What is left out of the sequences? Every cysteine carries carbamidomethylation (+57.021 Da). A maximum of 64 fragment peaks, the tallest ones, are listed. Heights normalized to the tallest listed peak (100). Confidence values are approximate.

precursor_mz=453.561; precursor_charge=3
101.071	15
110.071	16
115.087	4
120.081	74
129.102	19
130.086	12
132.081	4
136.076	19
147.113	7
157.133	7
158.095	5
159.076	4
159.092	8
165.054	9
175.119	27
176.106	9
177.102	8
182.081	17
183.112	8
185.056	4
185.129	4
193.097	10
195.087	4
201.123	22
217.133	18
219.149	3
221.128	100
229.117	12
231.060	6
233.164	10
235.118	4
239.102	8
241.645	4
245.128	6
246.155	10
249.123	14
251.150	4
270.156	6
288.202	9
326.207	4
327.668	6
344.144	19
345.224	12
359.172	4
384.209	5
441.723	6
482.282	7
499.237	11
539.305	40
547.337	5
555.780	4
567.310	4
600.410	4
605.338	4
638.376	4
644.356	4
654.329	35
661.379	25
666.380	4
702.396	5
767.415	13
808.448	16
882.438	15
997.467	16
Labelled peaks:
- 175.12: y(1)
- 246.16: y(2)
- 345.22: y(3)
- 482.28: y(4)
- 241.65: y(4)^2
- 539.31: y(5)
- 270.16: y(5)^2
- 654.33: y(6)
- 327.67: y(6)^2
- 767.42: y(7)
- 384.21: y(7)^2
- 882.44: y(8)
- 441.72: y(8)^2
- 997.47: y(9)
- 499.24: y(9)^2
- 555.78: y(10)^2
- 249.12: b(2)
- 158.10: y(1)-17
- 221.13: a(2)
- 195.09: internal GH
- 201.12: internal LD-28
- 229.12: internal LD
- 231.06: internal DD
- 344.14: internal LDD
- 110.07: immonium H
- 120.08: immonium F
Sequence: TFLDDLDGHVAR [secure]
Modifications: none
Theoretical neutral mass: 1357.6626 Da
Intensity explained: 61%
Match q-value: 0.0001
Protein match: AAEL008139-PA (AaeL_AAEL008139, Q16ZM9)
Position in protein: 168-179
Protein's organism: Aedes aegypti
Order not fixed by the main ion series: T1-F2

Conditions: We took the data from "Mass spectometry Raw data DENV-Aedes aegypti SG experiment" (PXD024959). The study covers Aedes aegypti and Dengue virus. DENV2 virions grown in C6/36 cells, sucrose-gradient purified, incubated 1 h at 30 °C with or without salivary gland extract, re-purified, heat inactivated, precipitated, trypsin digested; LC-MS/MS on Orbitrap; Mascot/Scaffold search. The protease used was trypsin.